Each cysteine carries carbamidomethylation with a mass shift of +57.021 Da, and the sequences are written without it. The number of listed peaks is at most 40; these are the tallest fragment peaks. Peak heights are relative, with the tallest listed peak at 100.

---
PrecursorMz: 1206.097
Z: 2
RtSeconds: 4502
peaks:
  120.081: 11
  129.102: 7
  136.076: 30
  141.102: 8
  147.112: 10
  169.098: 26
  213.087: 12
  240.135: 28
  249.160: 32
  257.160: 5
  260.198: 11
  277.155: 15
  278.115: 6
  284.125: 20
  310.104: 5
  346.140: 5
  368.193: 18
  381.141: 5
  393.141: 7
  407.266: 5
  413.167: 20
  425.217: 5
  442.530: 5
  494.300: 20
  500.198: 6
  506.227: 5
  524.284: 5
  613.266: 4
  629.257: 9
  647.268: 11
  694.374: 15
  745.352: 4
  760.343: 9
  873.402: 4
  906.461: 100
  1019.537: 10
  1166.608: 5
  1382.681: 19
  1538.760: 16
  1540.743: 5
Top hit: LYNDPAAQGVDTFLPDAESFIK [very high, 99%]
Calculated monoisotopic mass: 2410.1693 Da | Backbone bonds with an ion: 13 of 21 | Precursor neutral mass: 2410.179 Da
Ion assignments: 120.08 immonium F, 129.10 y1-H2O, 136.08 immonium Y, 141.10 internal-PA-CO, 147.11 y1, 169.10 internal-PA, 213.09 internal-DP, 240.14 internal-PAA, 249.16 a2, 260.20 y2, 277.16 b2, 278.12 internal-YN, 284.13 internal-DPA, 368.19 internal-PAAQ, 393.14 internal-YND, 407.27 y3, 413.17 internal-PDAE, 425.22 internal-PAAQG, 494.30 y4, 500.20 internal-PDAES, 506.23 b4, 524.28 internal-PAAQGV, 647.27 internal-PDAESF, 694.37 y6, 745.35 b7, 873.40 b8, 906.46 y8, 1019.54 y9, 1166.61 y10, 1382.68 y12, 1538.76 y14

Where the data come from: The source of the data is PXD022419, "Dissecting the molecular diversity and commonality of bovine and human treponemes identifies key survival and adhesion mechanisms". Conditions of this sample: material: cell pellet. Protease for the digest: trypsin. MS instrument: Q Exactive.